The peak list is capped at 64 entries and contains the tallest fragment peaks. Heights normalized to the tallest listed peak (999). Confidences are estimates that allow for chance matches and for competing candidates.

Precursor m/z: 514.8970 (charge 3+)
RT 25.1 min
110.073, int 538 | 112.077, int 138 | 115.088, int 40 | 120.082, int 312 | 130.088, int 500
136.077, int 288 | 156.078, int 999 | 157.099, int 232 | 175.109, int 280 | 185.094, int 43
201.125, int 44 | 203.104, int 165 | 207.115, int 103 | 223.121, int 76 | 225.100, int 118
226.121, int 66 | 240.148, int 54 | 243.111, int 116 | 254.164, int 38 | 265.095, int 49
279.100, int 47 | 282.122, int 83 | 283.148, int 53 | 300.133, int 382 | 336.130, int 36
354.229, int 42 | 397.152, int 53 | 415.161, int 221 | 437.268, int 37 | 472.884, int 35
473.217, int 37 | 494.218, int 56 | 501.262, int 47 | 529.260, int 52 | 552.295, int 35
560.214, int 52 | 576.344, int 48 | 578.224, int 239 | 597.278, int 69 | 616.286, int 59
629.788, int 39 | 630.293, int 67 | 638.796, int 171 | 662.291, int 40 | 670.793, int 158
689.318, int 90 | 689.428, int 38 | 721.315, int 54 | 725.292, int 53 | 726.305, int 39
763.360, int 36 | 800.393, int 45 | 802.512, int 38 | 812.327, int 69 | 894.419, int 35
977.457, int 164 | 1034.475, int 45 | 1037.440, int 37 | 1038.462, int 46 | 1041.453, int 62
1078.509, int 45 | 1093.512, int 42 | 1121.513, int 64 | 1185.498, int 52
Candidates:
1. TTM(+15.99)RPQSFYDGSH: 0.99
Calculated mass: 1541.6569 Da; Error: +7.9 ppm; Backbone bonds with an ion: 11 of 12; From protein: S-methyl-5'-thioadenosine phosphorylase (MTAP, Q13126); Position in protein: 117-129; Observed mass: 1541.669 Da; Residues whose order the peaks leave open: P5-Q6
Ion assignments: 110.073 -> immonium H; 120.082 -> immonium F; 136.077 -> immonium Y; 156.078 -> y1; 175.109 -> a2; 185.094 -> b2-H2O; 203.104 -> b2; 225.100 -> y2-H2O; 226.121 -> internal PQ; 243.111 -> y2; 254.164 -> internal RP; 279.100 -> internal YD; 282.122 -> y3-H2O; 300.133 -> y3; 397.152 -> y4-H2O; 415.161 -> y4; 529.260 -> internal M(+15.99)RPQ; 560.214 -> y5-H2O; 578.224 -> y5; 597.278 -> y10 2+; 638.796 -> y11-CH4SO 2+; 670.793 -> y11 2+; 689.318 -> y12-CH4SO 2+; 721.315 -> y12 2+; 725.292 -> y6; 812.327 -> y7; 1037.440 -> y9

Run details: The sample material stems from Homo sapiens. MS/MS fragmentation: HCD.